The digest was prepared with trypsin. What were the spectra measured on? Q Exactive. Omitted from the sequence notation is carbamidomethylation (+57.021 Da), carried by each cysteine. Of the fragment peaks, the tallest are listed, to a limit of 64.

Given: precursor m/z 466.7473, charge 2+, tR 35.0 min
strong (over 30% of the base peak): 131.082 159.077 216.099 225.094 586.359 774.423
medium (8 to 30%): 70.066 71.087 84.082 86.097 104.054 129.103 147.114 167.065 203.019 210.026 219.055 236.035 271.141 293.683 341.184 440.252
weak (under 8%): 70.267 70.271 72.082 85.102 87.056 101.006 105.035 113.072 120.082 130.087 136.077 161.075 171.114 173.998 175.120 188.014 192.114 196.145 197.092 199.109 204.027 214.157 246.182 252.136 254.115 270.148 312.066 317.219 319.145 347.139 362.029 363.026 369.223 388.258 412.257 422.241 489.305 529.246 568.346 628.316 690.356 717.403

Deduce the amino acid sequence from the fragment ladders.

The precursor at m/z 466.7473 with charge 2+ has a neutral mass of 931.480 Da.

y ions, from the C-terminus, starting at water plus a proton (19.018):
y1 147.114: +128.096 = K
y2 246.182: +99.068 = V
y3 317.219: +71.037 = A
y4 388.258: +71.039 = A
y5 489.305: +101.047 = T
y6 586.359: +97.054 = P
y7 717.403: +131.044 = M
y8 774.423: +57.020 = G
Taking the last y ion from MH+ leaves 158.06 = possibly A + S, or G + T (order not shown)

b ions in order from the N-terminus, measured from a proton (1.007):
b2 159.077: +158.070 = possibly A + S, or G + T (order not shown)
b3 216.099: +57.022 = G
b4 347.139: +131.040 = M

Reading, N- to C-terminus: [158.070 Da]GMPTAAVK (unresolved stretches are given as masses).

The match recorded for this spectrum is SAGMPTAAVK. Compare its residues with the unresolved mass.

The gap of 158.070 is SA, calculated 158.069.
Its calculated mass is 931.480 Da, and the precursor gives 931.480.

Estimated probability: 99%
Ions assigned:
y1 +K	147.114
y2 +V	246.182
y3 +A	317.219
y4 +A	388.258
y5 +T	489.305
y6 +P	586.359
y6(2+)	293.683
y7 +M	717.403
y8 +G	774.423
b2 +SA	159.077
b3 +G	216.099
b4 +M	347.139
y1-18	129.103
y1-17	130.087
y6-18	568.346
a2	131.082
a4	319.145
int AV	171.114
int PT	199.109
int PTA-18	252.136
int PTA	270.148
int PTAA	341.184
int PTAAV	440.252
P immonium	70.066
V immonium	72.082
K-17 immonium	84.082
M immonium	104.054